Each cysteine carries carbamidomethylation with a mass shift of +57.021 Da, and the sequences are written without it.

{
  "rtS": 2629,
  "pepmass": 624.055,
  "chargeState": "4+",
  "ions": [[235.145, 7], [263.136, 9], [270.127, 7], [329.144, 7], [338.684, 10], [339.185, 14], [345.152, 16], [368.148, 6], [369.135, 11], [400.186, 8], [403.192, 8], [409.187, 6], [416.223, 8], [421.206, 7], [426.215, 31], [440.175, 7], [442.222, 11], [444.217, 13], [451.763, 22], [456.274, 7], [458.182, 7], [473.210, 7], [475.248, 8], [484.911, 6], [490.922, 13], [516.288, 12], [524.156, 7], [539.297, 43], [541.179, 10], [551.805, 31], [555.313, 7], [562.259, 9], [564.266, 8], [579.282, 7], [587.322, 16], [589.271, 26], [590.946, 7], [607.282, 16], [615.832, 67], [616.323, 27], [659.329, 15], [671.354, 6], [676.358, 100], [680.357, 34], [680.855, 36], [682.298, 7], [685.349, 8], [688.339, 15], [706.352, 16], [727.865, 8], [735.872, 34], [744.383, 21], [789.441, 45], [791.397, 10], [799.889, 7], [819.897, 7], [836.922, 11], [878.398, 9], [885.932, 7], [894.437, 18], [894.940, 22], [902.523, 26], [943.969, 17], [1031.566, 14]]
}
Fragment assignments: 426.215 [y3], 539.297 [y4], 676.358 [y5], 338.684 [y5++], 789.441 [y6], 902.523 [y7], 451.763 [y7++], 1031.566 [y8], 516.288 [y8++], 551.805 [y9++], 587.322 [y10++], 615.832 [y11++], 680.357 [y12++], 744.383 [y13++], 836.922 [y15++], 894.437 [y16++], 943.969 [y17++], 263.136 [b2], 421.206 [b4], 607.282 [b5], 706.352 [b6], 878.398 [b8], 409.187 [y3-NH3], 659.329 [y5-NH3], 671.354 [y12-H2O++], 735.872 [y13-NH3++], 403.192 [b4-H2O], 589.271 [b5-H2O], 688.339 [b6-H2O], 235.145 [a2], 329.144 [internal EGAA], 345.152 [internal GTW], 680.855 [y12++ isotope], 894.940 [y16++ isotope]
Call: YVGTWVN(deam)GQQEGAAELIHLNHR
Reliability: very high, 98%
Modifications: deamidation on N7; Theoretical neutral mass: 2492.2197 Da; Cleavages seen: 17 of 21; Residues whose order the peaks leave open: Y1-V2, G3-T4, N20-R22

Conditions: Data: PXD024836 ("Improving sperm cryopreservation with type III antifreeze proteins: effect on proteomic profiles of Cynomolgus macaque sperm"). Conditions of this sample: organism: Macaca fascicularis; material: sperm. Proteins were subjected to digestion with trypsin. The experiment used timsTOF Pro as its mass spectrometer.